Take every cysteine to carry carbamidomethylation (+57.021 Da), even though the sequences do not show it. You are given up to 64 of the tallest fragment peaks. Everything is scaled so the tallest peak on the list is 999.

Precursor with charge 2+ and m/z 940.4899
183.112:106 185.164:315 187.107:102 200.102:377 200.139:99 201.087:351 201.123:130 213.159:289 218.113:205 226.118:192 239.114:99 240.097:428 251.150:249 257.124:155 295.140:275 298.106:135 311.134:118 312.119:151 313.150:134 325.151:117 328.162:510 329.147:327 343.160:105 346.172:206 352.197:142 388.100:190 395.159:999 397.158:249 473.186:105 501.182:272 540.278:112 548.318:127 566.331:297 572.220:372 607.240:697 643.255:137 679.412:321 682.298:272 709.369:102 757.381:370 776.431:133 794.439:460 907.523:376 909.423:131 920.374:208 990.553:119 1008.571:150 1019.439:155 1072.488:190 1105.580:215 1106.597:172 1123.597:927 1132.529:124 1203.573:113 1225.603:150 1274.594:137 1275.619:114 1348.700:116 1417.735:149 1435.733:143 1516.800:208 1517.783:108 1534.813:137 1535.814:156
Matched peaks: y2 +QA (218.113); y3 +Q (346.172); y7 (757.381); b2 +LH (251.150); b3 +T (352.197); b5 +TL (566.331); b6 +L (679.412); b7 +D (794.439); b8 +I (907.523); b9 +T (1008.571); b10 +D (1123.597); b12 +PQ (1348.700); b13 +S (1435.733); b14 +V (1534.813); y2-H2O (200.102); y2-NH3 (201.087); y3-H2O (328.162); y3-NH3 (329.147); b5-H2O (548.318); b7-H2O (776.431); b9-H2O (990.553); b10-H2O (1105.580); b13-H2O (1417.735); b13-H2O^2 (709.369); b14-H2O (1516.800); b14-NH3 (1517.783); int(SV) (187.107); int(PQ) (226.118); int(HT) (239.114); int(QQ) (257.124); int(PQS-H2O) (295.140); int(PQS) (313.150); int(PQSVQ) (540.278); b14 iso1 (1535.814)
Proposed sequence: LHTTLLDITDPQSVQQA
Conf.: 0.99
Chemical formula: C81H134N22O29; Calculated mass: 1878.9687 Da; Precursor error: -1.8 ppm; Matched intensity: 54%; Bonds covered: 12 of 16; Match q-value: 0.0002; Observed mass: 1878.965 Da

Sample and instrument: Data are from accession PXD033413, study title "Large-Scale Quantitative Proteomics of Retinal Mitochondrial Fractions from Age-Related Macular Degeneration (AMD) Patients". The material is from Homo sapiens. The sample: material: retinal pigment epithelium, organelle-enriched fraction; clinical group: early AMD (Minnesota Grading System stage 2). Enzymatic digestion was performed using trypsin. Source instrument: Orbitrap Fusion Lumos.